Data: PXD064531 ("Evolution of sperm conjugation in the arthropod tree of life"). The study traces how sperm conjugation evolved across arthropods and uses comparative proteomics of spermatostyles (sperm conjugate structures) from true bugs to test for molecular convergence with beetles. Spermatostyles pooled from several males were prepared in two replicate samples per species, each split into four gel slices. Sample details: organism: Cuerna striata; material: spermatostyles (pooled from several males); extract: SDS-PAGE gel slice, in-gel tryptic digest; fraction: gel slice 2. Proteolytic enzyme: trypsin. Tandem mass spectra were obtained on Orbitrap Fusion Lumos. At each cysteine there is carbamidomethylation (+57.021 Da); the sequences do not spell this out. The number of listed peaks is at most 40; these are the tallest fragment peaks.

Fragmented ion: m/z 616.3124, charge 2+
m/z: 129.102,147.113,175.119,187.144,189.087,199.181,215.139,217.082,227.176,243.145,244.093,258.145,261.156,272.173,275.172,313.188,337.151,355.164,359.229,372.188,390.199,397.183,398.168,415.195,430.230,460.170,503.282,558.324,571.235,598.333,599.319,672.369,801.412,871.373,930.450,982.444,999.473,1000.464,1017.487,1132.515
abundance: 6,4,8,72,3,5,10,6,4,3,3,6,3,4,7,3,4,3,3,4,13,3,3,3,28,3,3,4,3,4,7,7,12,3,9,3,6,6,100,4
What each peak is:
* 129.102 = y(1)-H2O
* 147.113 = y(1)
* 187.144 = a(2)
* 189.087 = internal SE-CO
* 215.139 = b(2)
* 217.082 = internal SE
* 243.145 = internal NK
* 244.093 = internal EN
* 258.145 = y(2)-H2O
* 372.188 = internal ENK
* 430.230 = y(4)
* 460.170 = internal SEEN
* 558.324 = y(5)
* 672.369 = y(6)
* 801.412 = y(7)
* 930.450 = y(8)
* 999.473 = y(9)-H2O
* 1000.464 = y(9)-NH3
* 1017.487 = y(9)
Peptide call: TISEENKPGEK
ID confidence: 99%
Modifications: none
Molecular formula: C51H86N14O21
Theoretical neutral mass: 1230.6092 Da
Intensity explained: 76%
Backbone bonds with an ion: 7 of 10
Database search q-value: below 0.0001
Protein: succinate dehydrogenase (g.39762, A0A1B6FG88)
Precursor neutral mass: 1230.610 Da
Order not fixed by the main ion series: T1-I2, P8-E10